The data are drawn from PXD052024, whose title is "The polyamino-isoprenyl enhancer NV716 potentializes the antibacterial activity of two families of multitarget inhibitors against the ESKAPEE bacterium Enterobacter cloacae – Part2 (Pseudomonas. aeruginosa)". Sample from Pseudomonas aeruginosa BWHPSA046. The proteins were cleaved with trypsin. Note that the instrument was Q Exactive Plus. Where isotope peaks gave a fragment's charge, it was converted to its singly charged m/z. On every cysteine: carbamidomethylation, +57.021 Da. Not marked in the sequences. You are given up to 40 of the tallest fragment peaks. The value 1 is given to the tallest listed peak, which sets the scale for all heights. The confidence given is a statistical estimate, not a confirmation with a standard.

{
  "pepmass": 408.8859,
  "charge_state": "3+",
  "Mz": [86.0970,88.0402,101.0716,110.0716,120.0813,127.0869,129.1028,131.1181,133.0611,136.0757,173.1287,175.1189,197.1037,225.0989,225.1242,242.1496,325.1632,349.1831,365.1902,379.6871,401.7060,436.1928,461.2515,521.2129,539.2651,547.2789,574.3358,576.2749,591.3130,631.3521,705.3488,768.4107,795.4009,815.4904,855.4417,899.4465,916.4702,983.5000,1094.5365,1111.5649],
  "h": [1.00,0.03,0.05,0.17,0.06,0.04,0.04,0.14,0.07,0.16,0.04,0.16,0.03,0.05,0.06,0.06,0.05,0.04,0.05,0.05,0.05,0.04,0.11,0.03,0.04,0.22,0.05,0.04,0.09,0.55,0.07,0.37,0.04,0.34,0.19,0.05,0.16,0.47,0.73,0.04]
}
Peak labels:
m/z 175.1189: y1 +R
m/z 461.2515: y4 +NAT
m/z 574.3358: y5 +L
m/z 631.3521: y6 +G
m/z 768.4107: y7 +H
m/z 855.4417: y8 +S
m/z 983.5000: y10 +GA
m/z 1111.5649: y11 +Q
m/z 242.1496: b2 +IQ
m/z 1094.5365: y11-NH3
m/z 547.2789: y11-H2O^2
m/z 225.1242: b2-NH3
m/z 197.1037: int. SH-CO
m/z 225.0989: int. SH
m/z 86.0970: L/I immonium
m/z 101.0716: Q immonium
m/z 110.0716: H immonium
Best hit: IQGASHGLNATR
Confidence: 99%
Chemical formula: C50H85N19O17 | Monoisotopic mass: 1223.6371 Da | Bond coverage: 8 of 11 | Order not fixed by the main ion series: G3-A4, N9-T11